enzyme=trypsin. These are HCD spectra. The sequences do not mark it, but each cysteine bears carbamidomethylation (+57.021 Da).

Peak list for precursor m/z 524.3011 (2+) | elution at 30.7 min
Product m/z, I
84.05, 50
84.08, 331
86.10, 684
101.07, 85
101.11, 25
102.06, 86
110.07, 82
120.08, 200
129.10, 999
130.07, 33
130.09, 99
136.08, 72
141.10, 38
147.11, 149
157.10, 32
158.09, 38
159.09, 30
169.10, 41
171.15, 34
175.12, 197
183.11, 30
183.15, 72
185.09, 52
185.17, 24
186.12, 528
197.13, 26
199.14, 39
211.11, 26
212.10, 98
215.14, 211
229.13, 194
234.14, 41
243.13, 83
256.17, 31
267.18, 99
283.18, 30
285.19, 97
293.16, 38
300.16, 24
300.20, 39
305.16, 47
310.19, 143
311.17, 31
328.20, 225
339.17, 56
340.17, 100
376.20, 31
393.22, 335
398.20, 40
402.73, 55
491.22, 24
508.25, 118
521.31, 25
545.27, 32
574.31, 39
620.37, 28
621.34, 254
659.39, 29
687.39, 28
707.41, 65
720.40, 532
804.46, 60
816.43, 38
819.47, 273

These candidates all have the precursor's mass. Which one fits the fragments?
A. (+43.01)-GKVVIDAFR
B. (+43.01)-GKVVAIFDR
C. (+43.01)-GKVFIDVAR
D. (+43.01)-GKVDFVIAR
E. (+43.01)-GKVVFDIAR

Chosen: A ((+43.01)-GKVVIDAFR).

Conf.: 0.99
Peaks accounted for:
175.12,y1+
393.22,y3+
508.25,y4+
621.34,y5+
311.17,y5++
720.40,y6+
819.47,y7+
229.13,b2+
328.20,b3+
158.09,y1-NH3+
305.16,y2-NH3+
376.20,y3-NH3+
491.22,y4-NH3+
212.10,b2-NH3+
310.19,b3-H2O+
300.20,a3+
171.15,int VV-CO
199.14,int VV
300.16,int IDA
84.08,immonium K-NH3
86.10,immonium L/I
101.11,immonium K
120.08,immonium F